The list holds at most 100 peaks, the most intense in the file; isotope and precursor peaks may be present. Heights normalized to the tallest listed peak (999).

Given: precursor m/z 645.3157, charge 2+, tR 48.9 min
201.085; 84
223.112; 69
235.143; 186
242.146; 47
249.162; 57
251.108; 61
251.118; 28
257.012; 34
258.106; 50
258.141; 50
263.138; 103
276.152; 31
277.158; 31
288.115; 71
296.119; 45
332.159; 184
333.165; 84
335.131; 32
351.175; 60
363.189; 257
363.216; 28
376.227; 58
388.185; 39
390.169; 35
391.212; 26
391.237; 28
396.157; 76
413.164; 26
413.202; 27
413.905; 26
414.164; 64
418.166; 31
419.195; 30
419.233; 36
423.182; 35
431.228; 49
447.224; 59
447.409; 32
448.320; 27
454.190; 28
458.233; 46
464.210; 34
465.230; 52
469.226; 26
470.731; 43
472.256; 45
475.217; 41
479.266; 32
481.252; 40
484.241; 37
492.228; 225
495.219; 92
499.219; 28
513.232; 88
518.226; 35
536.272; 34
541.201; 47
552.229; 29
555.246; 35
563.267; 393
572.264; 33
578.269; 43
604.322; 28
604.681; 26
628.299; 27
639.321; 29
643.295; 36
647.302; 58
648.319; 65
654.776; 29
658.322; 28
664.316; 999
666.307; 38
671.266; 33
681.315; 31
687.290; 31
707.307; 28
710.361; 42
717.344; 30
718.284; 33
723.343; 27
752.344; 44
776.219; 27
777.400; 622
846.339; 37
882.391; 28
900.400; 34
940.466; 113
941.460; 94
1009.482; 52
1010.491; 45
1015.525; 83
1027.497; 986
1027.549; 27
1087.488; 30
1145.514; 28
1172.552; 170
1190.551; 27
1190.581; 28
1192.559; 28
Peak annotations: 201.085 -> int(AE), 235.143 -> a2, 258.141 -> y2-H2O, 263.138 -> b2, 276.152 -> y2, 332.159 -> b3-H2O, 333.165 -> b3-H2O 13C, 363.189 -> y3, 396.157 -> int(YSY-H2O), 414.164 -> int(YSY), 465.230 -> int(SYIT), 470.731 -> y8++, 492.228 -> y4, 495.219 -> b4-H2O, 513.232 -> b4, 563.267 -> y5, 664.316 -> y6, 777.400 -> y7, 940.466 -> y8, 1009.482 -> y9-H2O, 1010.491 -> y9-H2O 13C, 1027.497 -> y9, 1172.552 -> y10-H2O, 1190.551 -> y10
Matches:
1. VYSYITAESEK, secure, 99%
Modifications: none | Chemical formula: C58H88N12O21 | Theoretical neutral mass: 1288.6187 Da | Error: -1.4 ppm | Intensity explained: 63% | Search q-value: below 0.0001 | From protein: Uncharacterized protein C21C3.14c (SPBC21C3.14c, Q9P7L0) | Position in protein: 472-482 | Observed mass: 1288.617 Da | Order not fixed by the main ion series: E10-K11

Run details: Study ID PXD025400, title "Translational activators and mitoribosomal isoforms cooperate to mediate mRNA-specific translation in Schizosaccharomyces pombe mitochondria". The specimen is from Schizosaccharomyces pombe 927. Experimental condition: material: mitochondria; extract: anti-cMyc immunoprecipitate. Cleavage enzyme: trypsin. Mass spectrometer used: timsTOF Pro.